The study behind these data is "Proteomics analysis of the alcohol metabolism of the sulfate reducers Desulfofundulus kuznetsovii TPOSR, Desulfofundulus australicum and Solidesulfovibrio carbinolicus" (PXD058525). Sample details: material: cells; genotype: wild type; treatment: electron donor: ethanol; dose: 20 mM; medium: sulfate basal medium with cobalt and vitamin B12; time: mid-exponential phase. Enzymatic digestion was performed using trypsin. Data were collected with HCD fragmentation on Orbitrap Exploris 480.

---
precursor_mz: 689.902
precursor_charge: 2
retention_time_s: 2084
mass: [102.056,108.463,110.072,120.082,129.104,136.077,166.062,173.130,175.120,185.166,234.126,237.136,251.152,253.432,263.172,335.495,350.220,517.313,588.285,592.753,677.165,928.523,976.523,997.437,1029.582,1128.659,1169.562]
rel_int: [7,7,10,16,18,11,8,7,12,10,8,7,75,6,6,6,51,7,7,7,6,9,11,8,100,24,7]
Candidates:
- LHVPEILAVMTR (prob. 0.90)
Modifications: none | Theoretical neutral mass: 1377.7802 Da | Matched intensity: 64% | Cleavages seen: 3 of 11 | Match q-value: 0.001 | Neutral mass: 1377.789 Da | Order not shown by the fragments: L1-H2, P4-T11
Ion assignments:
  1029.582 y9
  251.152 b2
  350.220 b3
  1128.659 y10
  175.120 y1
  110.072 imm(H)
  102.056 imm(E)
  237.136 internal HV